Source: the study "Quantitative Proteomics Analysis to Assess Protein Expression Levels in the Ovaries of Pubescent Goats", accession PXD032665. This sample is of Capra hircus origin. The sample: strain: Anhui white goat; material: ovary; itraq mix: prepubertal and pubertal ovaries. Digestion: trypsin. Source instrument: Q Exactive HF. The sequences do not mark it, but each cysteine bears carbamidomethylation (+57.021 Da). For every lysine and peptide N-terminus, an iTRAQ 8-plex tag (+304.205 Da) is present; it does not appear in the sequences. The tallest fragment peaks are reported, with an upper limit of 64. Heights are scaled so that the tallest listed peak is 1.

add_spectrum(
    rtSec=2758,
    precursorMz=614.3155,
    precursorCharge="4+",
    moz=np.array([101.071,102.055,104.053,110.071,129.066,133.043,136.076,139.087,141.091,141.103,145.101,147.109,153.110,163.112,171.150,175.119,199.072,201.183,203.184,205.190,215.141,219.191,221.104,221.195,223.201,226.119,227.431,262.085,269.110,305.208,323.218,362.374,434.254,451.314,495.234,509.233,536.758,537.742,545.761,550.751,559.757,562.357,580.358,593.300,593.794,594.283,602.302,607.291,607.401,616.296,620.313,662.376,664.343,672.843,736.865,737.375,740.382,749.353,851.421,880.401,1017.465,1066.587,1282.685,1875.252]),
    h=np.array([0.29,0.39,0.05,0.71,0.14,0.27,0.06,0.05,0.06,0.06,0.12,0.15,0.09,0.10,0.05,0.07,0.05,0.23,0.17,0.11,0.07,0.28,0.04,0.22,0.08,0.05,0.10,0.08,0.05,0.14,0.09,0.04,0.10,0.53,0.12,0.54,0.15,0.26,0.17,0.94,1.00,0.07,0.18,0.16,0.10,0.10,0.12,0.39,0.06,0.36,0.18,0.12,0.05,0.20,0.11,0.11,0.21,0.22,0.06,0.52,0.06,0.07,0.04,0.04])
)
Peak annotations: 101.071 immonium Q | 102.055 immonium E | 104.053 immonium M | 110.071 immonium H | 133.043 immonium C(cam) | 434.254 b1 | 451.314 y1 | 509.233 b6^2+ | 550.751 b7-H2O^2+ | 559.757 b7^2+ | 562.357 y2-H2O | 580.358 y2 | 602.302 b3-H2O | 607.291 b8-H2O^2+ | 616.296 b8^2+ | 620.313 b3 | 672.843 b9^2+ | 736.865 b10^2+ | 740.382 y3 | 749.353 b4 | 851.421 y4-H2O | 880.401 b5 | 1017.465 b6
Possible sequences:
* EADEMHTLLQLECEK	high, 99%
PTMs: only the fixed ones
Molecular formula: C90[13C]14H172N26[15N]2O35S2
Calculated monoisotopic mass: 2453.2392 Da
Precursor error: -2.6 ppm
Intensity explained: 64%
Cleavages seen: 12 of 14
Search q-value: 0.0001
Observed mass: 2453.233 Da